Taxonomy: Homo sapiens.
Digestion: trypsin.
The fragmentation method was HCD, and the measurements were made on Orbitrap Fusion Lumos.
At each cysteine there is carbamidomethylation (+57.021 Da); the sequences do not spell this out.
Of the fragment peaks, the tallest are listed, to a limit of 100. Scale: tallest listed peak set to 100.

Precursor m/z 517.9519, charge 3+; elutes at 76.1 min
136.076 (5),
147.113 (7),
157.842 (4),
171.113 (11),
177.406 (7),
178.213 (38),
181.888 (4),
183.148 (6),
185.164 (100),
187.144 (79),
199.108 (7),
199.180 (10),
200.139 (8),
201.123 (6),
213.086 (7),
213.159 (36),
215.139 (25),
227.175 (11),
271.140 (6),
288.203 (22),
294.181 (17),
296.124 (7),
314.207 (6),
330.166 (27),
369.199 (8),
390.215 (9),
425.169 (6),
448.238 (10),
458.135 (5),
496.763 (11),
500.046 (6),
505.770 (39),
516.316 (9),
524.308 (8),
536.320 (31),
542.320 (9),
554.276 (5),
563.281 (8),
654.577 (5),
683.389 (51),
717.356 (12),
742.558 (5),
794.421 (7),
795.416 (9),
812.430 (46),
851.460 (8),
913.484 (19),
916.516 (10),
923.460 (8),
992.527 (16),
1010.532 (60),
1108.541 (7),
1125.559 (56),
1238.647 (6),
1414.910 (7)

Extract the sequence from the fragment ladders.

Neutral mass 1550.834 Da (precursor m/z 517.9519, 3+).

y ladder, starting at 19.018 for water plus a proton, read from the C-terminus:
y1 147.113: +128.095 = K
y2 294.181: +147.068 = F
y ion 536.320: +242.139 = perhaps E + L/I, or K + N (order unknown)
y ion 683.389: +147.069 = F
y ion 812.430: +129.041 = E
y ion 913.484: +101.054 = T
y ion 1010.532: +97.048 = P
y ion 1125.559: +115.027 = D
y ion 1238.647: +113.088 = L/I
From the last y ion up to MH+: 313.19 = residues left unassigned

The b-ion series, read from the N-terminus, with a start of 1.007 (one proton):
b2 213.159: +212.152 = perhaps L/I + V (order unknown)
b3 314.207: +101.048 = T
b5 542.320: +228.113 = perhaps D + L/I, or E + V, or M + P (order unknown)

Reading, N- to C-terminus: {212.152}TLDPTEF{242.139}FK (unresolved stretches are given as masses). I and L are not distinguished.

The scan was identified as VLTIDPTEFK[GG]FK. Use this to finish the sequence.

Gap 212.152 -> VL (212.152)
Gap 242.139 -> K[GG] (242.138)
Whole peptide: calculated 1550.834 Da, measured 1550.834.

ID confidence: confident
Assigned peaks: 147.11 (y1), 171.11 (int. PT-CO), 185.16 (a2), 187.14 (int. LT-CO), 199.11 (int. PT), 213.09 (int. DP), 213.16 (b2), 215.14 (int. LT), 294.18 (y2), 314.21 (b3), 330.17 (int. TID), 390.22 (int. FK[GG]), 448.24 (y6-H2O^2), 496.76 (y7-H2O^2), 505.77 (y7^2), 524.31 (b5-H2O), 536.32 (y3), 542.32 (b5), 554.28 (y8-H2O^2), 563.28 (y8^2), 683.39 (y4), 717.36 (int. PTEFK[GG]), 794.42 (y5-H2O), 812.43 (y5), 851.46 (b8-H2O), 913.48 (y6), 992.53 (y7-H2O), 1010.53 (y7), 1108.54 (y8-NH3), 1125.56 (y8), 1238.65 (y9)